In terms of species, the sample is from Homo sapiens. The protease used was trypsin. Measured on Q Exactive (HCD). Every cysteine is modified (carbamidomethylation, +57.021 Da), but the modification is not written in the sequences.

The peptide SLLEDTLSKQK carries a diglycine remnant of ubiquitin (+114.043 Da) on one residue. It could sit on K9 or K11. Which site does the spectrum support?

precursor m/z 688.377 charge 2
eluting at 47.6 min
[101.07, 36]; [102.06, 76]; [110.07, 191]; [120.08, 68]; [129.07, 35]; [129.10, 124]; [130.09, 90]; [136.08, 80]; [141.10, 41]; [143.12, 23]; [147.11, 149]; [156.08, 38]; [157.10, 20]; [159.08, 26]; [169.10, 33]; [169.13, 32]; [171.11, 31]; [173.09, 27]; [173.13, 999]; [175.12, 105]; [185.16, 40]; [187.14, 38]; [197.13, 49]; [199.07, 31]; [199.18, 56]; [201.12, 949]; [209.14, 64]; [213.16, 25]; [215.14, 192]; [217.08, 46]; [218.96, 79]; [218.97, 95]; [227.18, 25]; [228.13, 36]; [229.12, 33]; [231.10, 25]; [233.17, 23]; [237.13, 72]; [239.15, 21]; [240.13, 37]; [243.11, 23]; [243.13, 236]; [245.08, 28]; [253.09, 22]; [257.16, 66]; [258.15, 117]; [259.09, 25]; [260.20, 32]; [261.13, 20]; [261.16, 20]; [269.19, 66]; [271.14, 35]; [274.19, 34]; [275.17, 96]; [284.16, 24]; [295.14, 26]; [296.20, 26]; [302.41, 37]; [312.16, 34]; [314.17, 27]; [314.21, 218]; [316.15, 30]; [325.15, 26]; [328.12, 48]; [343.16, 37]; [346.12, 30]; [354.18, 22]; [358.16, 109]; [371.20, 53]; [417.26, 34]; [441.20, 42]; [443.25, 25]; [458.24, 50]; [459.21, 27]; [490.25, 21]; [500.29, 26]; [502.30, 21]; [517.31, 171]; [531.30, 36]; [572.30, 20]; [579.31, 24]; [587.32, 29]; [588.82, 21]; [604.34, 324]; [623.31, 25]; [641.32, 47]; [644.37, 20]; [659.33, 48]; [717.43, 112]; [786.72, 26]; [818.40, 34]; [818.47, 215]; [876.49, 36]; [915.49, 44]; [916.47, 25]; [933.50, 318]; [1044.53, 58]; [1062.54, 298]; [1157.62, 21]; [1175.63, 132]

K9 is the site: SLLEDTLSK(gg)QK. y1 at 147.11 and y2 at 275.17 will fit K9 but will not fit K11.

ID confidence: near certain
Annotated peaks: 101.07 is immonium Q, 102.06 is immonium E, 129.10 is y1-H2O, 130.09 is y1-NH3, 147.11 is y1, 173.13 is a2, 187.14 is TL-CO internal, 197.13 is TL-H2O internal, 199.07 is DT-H2O internal, 199.18 is LL-CO internal, 201.12 is b2, 215.14 is TL internal, 217.08 is DT internal, 227.18 is LL internal, 243.13 is LE internal, 245.08 is ED internal, 257.16 is y2-H2O, 258.15 is y2-NH3, 275.17 is y2, 296.20 is b3-H2O, 314.21 is b3, 328.12 is EDT-H2O internal, 346.12 is EDT internal, 358.16 is LED internal, 371.20 is K(gg)Q internal, 443.25 is b4, 458.24 is SK(gg)Q internal, 517.31 is y3, 579.31 is y9-H2O²⁺, 587.32 is y4-NH3, 604.34 is y4, 641.32 is b6-H2O, 659.33 is b6, 717.43 is y5, 818.47 is y6, 915.49 is y7-H2O, 916.47 is y7-NH3, 933.50 is y7, 1044.53 is y8-H2O, 1062.54 is y8, 1157.62 is y9-H2O, 1175.63 is y9